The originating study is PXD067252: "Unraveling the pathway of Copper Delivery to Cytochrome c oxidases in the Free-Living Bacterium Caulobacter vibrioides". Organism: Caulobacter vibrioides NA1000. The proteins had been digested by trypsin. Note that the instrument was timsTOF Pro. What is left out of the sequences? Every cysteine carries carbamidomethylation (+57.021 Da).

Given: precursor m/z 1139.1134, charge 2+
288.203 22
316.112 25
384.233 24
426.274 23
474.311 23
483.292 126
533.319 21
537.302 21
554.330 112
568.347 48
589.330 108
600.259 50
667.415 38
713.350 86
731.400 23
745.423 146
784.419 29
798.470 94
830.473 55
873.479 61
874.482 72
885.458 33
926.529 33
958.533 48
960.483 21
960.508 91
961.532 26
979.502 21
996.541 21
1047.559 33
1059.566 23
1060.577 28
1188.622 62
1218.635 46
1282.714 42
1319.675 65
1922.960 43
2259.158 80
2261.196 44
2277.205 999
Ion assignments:
- 288.203: y2 +IR
- 589.330: y5 +DSV
- 745.423: y7 +GV
- 873.479: y9 +GA
- 960.508: y10 +S
- 1059.566: y11 +V
- 1188.622: y12 +E
- 1319.675: y13 +M
- 1922.960: y18
- 483.292: b5
- 554.330: b6 +A
- 667.415: b7 +L
- 830.473: b8 +Y
- 958.533: b9 +Q
- 537.302: b6-NH3
- 2277.205: p
- 1060.577: y11 13C
Best match: LAAVQALYQMEVSGAGVDSVIR (prob. 0.90)
PTMs: none
Calculated monoisotopic mass: 2276.1835 Da
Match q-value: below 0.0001
From protein: Transcription antitermination protein NusB (nusB, B8H535)
Protein's organism: Caulobacter vibrioides
Measured neutral mass: 2276.212 Da
Residues the ladder does not order: L1-V4, G14-A15, G16-V17, D18-V20, I21-R22
Probably co-isolated: NLDEAGIVAIGAEVQPGDILVGK [z=2] - b6 600.259, b7 713.350, y8 798.470, y9 926.529, b10 996.541